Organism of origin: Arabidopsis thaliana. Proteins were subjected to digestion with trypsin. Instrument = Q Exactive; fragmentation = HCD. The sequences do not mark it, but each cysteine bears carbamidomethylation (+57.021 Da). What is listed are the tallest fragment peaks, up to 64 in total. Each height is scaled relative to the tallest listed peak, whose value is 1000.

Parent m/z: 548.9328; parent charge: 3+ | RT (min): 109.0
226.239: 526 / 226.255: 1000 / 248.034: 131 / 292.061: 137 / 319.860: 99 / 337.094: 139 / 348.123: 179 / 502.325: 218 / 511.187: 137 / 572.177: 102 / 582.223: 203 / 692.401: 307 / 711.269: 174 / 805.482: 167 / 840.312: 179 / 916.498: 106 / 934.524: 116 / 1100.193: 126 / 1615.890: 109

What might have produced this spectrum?
M(+15.99)AEYAEELW(+3.99)ELLK (prob. 90%)

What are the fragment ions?
502.325: y4
692.401: y5 +W(+3.99)
805.482: y6 +L
934.524: y7 +E
348.123: b3 +M(+15.99)AE
511.187: b4 +Y
582.223: b5 +A
711.269: b6 +E
840.312: b7 +E

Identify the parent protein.
Ferredoxin--NADP reductase, leaf isozyme 1, chloroplastic (LFNR1, Q9FKW6), residues 297 to 309; number of other genes with the same peptide: 4.

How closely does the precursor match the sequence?
Referenced to the computed m/z of 548.9324, the error is +0.8 ppm.

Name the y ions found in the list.
y4, y5, y6 and y7.